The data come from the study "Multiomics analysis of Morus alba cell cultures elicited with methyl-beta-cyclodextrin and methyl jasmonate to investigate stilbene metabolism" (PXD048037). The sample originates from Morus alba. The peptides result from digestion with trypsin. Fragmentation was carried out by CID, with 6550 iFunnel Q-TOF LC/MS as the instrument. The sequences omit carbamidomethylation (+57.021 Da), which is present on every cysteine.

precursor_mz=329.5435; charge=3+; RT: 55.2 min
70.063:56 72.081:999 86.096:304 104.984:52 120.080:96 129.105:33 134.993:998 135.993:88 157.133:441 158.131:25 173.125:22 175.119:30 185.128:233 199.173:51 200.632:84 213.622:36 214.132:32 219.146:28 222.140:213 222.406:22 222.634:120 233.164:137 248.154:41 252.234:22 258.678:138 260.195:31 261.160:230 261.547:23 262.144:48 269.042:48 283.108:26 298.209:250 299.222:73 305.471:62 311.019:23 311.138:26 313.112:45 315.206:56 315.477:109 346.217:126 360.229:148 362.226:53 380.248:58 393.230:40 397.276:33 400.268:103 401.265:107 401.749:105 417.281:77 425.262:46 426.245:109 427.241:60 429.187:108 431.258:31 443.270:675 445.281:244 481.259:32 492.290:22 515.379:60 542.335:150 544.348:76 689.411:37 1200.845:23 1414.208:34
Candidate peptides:
1. AILFVPK[Carbamyl]R 90%
PTMs: carbamylation on K7; Error: +1.4 ppm; Backbone bonds with an ion: 6 of 7; Neutral mass: 985.609 Da; Order not shown by the fragments: A1-I2
Assigned peaks:
m/z 70.06: Imm-P
m/z 72.08: Imm-V
m/z 86.10: Imm-L/I
m/z 120.08: Imm-F
m/z 157.13: a2
m/z 175.12: y1
m/z 185.13: b2
m/z 222.14: y3++
m/z 233.16: int(LF-CO)
m/z 261.16: int(LF)
m/z 298.21: b3
m/z 346.22: y2
m/z 360.23: int(LFV)
m/z 393.23: y6-NH3++
m/z 401.75: y6++
m/z 425.26: y3-H2O
m/z 426.25: y3-NH3
m/z 443.27: y3
m/z 445.28: b4
m/z 542.34: y4
m/z 544.35: b5
m/z 689.41: y5